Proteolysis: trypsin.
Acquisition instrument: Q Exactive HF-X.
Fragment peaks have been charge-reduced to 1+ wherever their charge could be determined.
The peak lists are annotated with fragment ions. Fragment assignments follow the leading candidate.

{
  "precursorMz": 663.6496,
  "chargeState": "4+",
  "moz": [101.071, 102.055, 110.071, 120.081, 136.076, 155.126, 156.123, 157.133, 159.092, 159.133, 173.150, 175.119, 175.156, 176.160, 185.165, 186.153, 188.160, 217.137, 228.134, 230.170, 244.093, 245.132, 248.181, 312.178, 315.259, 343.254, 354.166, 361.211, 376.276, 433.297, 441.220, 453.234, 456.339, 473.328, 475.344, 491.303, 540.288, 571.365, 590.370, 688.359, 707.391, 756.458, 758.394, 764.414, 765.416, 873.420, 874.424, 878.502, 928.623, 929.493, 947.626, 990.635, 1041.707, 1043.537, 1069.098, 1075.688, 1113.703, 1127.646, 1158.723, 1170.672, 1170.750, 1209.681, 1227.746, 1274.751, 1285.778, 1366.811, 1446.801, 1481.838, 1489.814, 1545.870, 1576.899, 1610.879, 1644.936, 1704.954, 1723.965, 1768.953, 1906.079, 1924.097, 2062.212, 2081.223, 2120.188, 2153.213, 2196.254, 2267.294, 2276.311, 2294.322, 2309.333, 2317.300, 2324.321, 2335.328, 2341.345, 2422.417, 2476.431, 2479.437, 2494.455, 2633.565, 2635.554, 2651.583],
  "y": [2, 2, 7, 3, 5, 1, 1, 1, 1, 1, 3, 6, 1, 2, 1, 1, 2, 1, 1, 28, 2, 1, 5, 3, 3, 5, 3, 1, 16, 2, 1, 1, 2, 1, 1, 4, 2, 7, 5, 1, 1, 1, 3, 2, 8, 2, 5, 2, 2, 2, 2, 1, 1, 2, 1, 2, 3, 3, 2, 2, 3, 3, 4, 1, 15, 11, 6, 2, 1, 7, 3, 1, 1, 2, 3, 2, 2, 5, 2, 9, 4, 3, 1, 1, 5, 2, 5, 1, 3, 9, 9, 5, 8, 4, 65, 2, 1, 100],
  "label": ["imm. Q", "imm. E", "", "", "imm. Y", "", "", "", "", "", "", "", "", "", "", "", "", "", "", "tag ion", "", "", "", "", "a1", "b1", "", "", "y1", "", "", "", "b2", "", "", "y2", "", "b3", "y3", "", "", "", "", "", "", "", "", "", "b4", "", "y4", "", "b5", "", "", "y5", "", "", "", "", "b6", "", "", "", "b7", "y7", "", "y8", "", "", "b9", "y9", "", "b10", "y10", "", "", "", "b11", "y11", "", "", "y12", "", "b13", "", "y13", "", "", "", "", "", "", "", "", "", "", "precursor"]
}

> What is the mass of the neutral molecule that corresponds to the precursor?
First m/z − 1.00728, then × 4: 2650.569 Da.

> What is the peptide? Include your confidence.
[+229.1629]-ILDK[+229.1629]LEDYQQK[+229.1629]VDK[+229.1629] 99%

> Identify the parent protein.
Nuclear pore complex protein Nup160 (NUP160, Q12769), residues 1412 to 1425.

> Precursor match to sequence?
Since the calculated m/z is 663.6502, the error works out to -0.9 ppm.

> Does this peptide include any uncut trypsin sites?
Missed cleavage count: 2; located after K4 and K11.